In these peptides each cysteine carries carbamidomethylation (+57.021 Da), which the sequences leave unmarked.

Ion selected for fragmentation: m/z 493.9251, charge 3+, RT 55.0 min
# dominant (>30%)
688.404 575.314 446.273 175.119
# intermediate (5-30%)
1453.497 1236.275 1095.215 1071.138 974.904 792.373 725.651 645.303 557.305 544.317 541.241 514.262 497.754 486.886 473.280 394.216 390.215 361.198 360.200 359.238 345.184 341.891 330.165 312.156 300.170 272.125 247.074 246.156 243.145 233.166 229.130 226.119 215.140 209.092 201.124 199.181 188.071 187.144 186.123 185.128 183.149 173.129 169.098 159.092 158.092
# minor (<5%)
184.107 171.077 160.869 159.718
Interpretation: NKGVDMFIESLAR, probability 99%
Modified residues: none
Mass error: -1.1 ppm
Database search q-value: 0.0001
Protein match: Glycogen [starch] synthase (MMYC01_201455, A0A175WCW0)
Position in protein: 324-336
Observed mass: 1478.753 Da
Residues whose order the peaks leave open: N1-K2, V4-D5
Ions assigned: y1 = 175.119, y2 = 246.156, y3 = 359.238, y4 = 446.273, y5 = 575.314, y6 = 688.404, b2 = 243.145, b3 = 300.170, b5 = 514.262, b6 = 645.303, b7 = 792.373, y1-NH3 = 158.092, y2-NH3 = 229.130, y5-H2O = 557.305, b2-NH3 = 226.119, int. SL-CO = 173.129, int. LA = 185.128, int. KG = 186.123, int. SL = 201.124, int. DM = 247.074, int. GVD = 272.125, int. IES-H2O = 312.156, int. IES = 330.165

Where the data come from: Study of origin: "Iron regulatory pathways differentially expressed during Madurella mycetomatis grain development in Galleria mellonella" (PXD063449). Origin (species): Madurella mycetomatis. Cleaved with trypsin. Fragmentation by HCD; spectra measured on Q Exactive.